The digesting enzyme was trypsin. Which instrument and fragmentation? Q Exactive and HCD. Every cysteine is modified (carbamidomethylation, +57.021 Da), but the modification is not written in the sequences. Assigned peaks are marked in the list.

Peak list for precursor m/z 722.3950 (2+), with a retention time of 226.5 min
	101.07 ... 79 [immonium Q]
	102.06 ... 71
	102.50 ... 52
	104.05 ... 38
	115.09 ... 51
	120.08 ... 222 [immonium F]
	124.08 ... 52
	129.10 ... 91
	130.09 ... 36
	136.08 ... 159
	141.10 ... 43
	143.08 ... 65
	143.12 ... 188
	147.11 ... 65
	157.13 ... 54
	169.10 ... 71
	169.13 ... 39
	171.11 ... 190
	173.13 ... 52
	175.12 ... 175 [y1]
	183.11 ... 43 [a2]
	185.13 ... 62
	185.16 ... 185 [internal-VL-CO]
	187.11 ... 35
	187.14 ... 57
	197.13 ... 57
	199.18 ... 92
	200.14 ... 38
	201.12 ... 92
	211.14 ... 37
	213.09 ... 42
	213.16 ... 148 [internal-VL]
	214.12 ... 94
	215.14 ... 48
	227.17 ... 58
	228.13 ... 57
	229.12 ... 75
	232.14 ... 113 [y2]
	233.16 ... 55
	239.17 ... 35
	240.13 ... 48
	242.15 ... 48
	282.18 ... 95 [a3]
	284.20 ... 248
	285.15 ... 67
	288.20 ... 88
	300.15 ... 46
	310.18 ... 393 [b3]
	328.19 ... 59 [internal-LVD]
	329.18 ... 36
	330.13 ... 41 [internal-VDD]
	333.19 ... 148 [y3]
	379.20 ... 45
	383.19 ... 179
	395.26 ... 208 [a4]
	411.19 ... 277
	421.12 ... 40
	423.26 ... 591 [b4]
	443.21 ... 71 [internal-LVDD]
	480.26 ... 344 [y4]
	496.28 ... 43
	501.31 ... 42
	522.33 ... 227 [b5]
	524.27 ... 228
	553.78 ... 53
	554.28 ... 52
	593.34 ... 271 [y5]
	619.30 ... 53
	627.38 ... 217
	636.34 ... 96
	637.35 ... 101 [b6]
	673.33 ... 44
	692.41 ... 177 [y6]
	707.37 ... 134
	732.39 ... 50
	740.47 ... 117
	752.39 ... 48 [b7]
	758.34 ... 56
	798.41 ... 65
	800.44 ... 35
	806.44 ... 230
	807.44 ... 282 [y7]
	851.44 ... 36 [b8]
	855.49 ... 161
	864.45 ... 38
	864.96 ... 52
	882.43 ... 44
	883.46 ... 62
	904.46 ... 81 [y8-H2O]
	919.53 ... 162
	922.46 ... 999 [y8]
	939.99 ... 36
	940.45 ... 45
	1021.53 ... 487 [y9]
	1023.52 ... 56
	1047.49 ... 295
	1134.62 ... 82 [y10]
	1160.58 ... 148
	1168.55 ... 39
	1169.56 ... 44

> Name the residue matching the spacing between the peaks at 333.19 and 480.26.
A residue mass of 147.07, that of phenylalanine (F), matches the observed gap of 147.07.

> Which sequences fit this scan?
[-17.0265]-QVVLVDDVIFTGR
Est. probability: 99%

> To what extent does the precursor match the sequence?
Error in ppm: -1.0 (calculated m/z 722.3957).

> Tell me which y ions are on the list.
y1, y2, y3, y4, y5, y6, y7, y8, y9 and y10.